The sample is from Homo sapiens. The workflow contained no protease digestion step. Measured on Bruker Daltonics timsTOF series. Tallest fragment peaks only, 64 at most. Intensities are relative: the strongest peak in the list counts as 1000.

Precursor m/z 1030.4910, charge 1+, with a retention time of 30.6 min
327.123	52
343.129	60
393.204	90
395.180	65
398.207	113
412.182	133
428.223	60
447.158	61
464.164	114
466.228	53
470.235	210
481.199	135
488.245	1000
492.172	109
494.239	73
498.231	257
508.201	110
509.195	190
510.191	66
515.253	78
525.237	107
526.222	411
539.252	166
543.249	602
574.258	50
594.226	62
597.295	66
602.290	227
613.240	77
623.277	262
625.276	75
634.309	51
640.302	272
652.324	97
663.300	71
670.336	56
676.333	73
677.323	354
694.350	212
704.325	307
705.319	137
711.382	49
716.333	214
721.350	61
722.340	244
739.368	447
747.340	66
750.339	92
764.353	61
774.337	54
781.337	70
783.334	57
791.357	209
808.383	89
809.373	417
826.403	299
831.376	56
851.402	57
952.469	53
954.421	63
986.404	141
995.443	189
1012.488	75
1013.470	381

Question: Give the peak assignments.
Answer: [(488.245, "y4"), (602.290, "y5 +N"), (716.333, "y6 +N"), (543.249, "b5"), (640.302, "b6 +P"), (739.368, "b7 +V"), (826.403, "b8 +S"), (470.235, "y4-18"), (412.182, "b4-17"), (525.237, "b5-18"), (526.222, "b5-17"), (623.277, "b6-17"), (722.340, "b7-17"), (808.383, "b8-18"), (809.373, "b8-17"), (515.253, "a5"), (711.382, "a7"), (1012.488, "parent-18"), (1013.470, "parent-17"), (343.129, "int(NNN)"), (398.207, "int(NPVS)")]

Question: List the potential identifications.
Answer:
1. SLNNNPVSW 99%

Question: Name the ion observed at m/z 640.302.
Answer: That peak, m/z 640.302, is b6: the first 6 residues (SLNNNP), charge 1+.

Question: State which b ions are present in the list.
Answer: b5, b6, b7 and b8.